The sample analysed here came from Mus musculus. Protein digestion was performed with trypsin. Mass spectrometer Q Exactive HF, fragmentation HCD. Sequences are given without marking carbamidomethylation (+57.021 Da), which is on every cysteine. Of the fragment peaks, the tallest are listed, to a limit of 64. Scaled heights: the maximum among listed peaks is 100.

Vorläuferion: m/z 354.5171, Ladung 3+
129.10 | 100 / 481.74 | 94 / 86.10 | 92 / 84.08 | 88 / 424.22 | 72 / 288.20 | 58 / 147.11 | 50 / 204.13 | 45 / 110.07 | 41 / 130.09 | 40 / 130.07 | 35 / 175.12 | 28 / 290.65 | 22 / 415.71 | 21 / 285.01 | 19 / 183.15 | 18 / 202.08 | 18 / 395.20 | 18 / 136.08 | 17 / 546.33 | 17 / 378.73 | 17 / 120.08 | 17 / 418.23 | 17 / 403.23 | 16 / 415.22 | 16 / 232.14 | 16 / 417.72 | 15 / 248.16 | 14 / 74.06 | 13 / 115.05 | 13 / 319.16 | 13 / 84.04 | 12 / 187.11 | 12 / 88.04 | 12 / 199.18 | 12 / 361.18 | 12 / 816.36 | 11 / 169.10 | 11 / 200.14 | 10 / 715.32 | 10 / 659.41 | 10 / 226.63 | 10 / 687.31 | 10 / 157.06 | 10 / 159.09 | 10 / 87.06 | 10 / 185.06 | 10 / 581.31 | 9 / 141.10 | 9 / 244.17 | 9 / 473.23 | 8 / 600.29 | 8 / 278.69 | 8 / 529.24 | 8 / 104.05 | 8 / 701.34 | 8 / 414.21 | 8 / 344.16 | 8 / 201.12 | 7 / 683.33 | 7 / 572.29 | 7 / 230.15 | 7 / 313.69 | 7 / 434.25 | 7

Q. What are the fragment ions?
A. {"y1-H2O": 129.10, "y7++": 481.74, "K-NH3 immonium": 84.08, "y6++": 424.22, "y1": 147.11, "y1-NH3": 130.09, "y6-NH3++": 415.71, "y6-H2O++": 415.22, "y2": 248.16, "y1++": 74.06, "E-H2O immonium": 84.04, "a2": 187.11, "D immonium": 88.04, "W immonium": 159.09, "y7-NH3++": 473.23, "QREW internal": 600.29, "DQRE internal": 529.24, "QRE internal": 414.21, "y2-H2O": 230.15}

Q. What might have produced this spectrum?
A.
1) VDQREWTK 99%
Further peaks fit a co-eluting peptide: SNTPIKVDGK, 3+, precursor 353.53. Ions: b2 202.08, y2 204.13, y3 319.16, y4 418.23, y5 546.33, y6 659.41